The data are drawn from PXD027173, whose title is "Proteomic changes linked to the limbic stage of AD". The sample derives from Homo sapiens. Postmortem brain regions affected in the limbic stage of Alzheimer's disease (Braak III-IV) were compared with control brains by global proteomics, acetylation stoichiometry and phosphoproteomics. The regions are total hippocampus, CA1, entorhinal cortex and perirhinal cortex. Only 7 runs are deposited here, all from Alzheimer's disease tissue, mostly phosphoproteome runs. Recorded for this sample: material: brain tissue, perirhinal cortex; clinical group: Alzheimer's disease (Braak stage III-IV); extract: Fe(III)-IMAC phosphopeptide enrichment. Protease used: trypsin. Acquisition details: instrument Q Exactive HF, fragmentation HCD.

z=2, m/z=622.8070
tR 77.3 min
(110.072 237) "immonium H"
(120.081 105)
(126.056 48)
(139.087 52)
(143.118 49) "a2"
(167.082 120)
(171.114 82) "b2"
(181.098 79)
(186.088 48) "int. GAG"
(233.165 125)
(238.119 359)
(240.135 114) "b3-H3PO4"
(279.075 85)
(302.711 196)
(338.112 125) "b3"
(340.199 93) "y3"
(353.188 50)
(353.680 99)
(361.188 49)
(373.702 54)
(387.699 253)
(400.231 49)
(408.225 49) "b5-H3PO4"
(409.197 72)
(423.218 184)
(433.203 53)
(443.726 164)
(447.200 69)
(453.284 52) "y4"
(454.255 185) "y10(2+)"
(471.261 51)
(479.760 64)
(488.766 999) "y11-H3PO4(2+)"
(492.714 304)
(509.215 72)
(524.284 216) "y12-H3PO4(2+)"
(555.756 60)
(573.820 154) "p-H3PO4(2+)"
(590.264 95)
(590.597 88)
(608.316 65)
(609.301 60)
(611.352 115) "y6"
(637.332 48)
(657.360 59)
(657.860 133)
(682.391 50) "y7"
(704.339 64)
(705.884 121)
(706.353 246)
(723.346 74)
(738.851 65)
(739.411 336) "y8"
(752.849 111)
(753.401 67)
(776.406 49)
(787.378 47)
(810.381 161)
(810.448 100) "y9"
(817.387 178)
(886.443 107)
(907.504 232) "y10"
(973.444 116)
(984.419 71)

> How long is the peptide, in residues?
13 residues in total.

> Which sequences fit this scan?
VAS[+79.9663]PAGAGTLHAL (firm, 99%)